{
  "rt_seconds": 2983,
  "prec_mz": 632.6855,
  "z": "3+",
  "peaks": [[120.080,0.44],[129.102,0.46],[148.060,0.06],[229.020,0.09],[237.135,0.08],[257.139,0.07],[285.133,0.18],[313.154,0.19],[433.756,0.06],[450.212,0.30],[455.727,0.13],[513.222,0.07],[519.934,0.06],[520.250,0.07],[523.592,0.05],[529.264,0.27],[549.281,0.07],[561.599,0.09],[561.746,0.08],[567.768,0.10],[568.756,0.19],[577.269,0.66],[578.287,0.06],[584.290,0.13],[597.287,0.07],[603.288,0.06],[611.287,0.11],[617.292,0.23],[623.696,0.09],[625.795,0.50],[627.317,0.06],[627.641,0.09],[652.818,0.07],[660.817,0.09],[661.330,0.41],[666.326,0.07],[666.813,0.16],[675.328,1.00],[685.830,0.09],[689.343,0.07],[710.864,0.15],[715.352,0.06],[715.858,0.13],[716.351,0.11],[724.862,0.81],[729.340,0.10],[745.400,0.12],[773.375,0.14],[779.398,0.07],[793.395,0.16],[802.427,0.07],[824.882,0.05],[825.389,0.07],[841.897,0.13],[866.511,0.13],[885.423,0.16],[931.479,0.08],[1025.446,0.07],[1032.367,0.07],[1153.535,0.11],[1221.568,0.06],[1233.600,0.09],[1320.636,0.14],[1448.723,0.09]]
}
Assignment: KLGSSSEIEVPAKTTHVL, probable
Modifications: none
Theoretical neutral mass: 1895.0364 Da
Matched intensity: 5%
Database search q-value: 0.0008
From protein: MICOS complex subunit MIC27 (APOOL, Q6UXV4)
Residues: 200-217
Protein's organism: Homo sapiens
Neutral mass: 1895.035 Da
Residues whose order the peaks leave open: K1-S5, S6-E7, P11-L18
Ion assignments: 237.135 (b5²⁺), 433.756 (y8²⁺), 689.343 (b7), 802.427 (b8), 866.511 (y8), 931.479 (b9)

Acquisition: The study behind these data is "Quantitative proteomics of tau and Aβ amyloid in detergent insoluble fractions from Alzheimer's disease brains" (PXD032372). The sample was sourced from Homo sapiens. Digestion of the proteins employed Lys-N. Instrument = Orbitrap Eclipse; fragmentation = HCD.